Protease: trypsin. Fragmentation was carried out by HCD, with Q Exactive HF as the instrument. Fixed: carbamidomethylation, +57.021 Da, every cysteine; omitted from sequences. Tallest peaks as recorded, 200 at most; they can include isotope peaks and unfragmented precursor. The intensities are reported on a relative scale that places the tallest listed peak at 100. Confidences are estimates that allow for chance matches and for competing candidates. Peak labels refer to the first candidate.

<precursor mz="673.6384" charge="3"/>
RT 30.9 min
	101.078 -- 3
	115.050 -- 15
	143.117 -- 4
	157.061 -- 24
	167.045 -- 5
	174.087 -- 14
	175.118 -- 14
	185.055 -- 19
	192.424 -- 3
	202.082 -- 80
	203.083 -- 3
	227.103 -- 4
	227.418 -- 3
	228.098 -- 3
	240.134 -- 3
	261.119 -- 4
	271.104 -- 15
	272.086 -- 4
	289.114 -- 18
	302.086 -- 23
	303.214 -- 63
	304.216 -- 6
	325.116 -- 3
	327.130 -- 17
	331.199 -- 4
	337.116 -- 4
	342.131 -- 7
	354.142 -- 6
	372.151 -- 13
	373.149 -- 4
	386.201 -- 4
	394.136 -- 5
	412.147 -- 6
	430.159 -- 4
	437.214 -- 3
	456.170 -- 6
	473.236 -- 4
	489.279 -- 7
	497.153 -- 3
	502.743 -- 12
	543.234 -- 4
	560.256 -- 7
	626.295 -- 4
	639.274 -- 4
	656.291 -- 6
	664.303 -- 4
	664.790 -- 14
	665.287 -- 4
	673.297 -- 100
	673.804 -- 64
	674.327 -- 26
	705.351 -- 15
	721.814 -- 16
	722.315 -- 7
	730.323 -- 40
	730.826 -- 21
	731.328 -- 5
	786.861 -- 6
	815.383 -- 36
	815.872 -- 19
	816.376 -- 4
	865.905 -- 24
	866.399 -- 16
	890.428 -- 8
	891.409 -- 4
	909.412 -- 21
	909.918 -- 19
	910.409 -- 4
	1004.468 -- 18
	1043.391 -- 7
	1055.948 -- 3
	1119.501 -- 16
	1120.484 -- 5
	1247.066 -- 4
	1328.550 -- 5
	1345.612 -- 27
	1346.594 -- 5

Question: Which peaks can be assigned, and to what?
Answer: 202.082 -> b2 | 303.214 -> y2 | 730.323 -> y13²⁺ | 815.383 -> y15²⁺ | 1345.612 -> y12 | 865.905 -> y16²⁺ | 730.826 -> y13²⁺ isotope | 909.412 -> y17²⁺ | 909.918 -> y17²⁺ isotope | 185.055 -> b2-NH3 | 289.114 -> b3 | 1004.468 -> y9 | 721.814 -> y13-NH3²⁺ | 1119.501 -> y10 | 866.399 -> y16²⁺ isotope | 271.104 -> b3-H2O | 705.351 -> y6 | 664.790 -> y12-NH3²⁺ | 175.118 -> y1 | 174.087 -> a2 | 372.151 -> b4-H2O | 502.743 -> y9²⁺ | 890.428 -> y8 | 489.279 -> y4 | 342.131 -> internal PED | 560.256 -> y10²⁺ | 722.315 -> y13-NH3²⁺ isotope | 456.170 -> internal NPED | 656.291 -> b7-H2O | 786.861 -> y14²⁺ | 304.216 -> y2 isotope | 1328.550 -> y12-NH3 | 731.328 -> y13²⁺ 2nd isotope | 665.287 -> y12-NH3²⁺ isotope | 664.303 -> y12-H2O²⁺ | 386.201 -> internal TGLN | 272.086 -> b3-NH3 | 261.119 -> a3 | 543.234 -> b6-NH3 | 227.103 -> internal PE | 430.159 -> b5-NH3 | 203.083 -> b2 isotope | 437.214 -> y8-NH3²⁺

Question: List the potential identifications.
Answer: SNSTGLNPEDNGQTDADKR (prob. 99%)

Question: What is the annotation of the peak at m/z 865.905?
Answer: The peak at m/z 865.905 is assigned to y16²⁺, which represents the last 16 residues (TGLNPEDNGQTDADKR), charge 2+.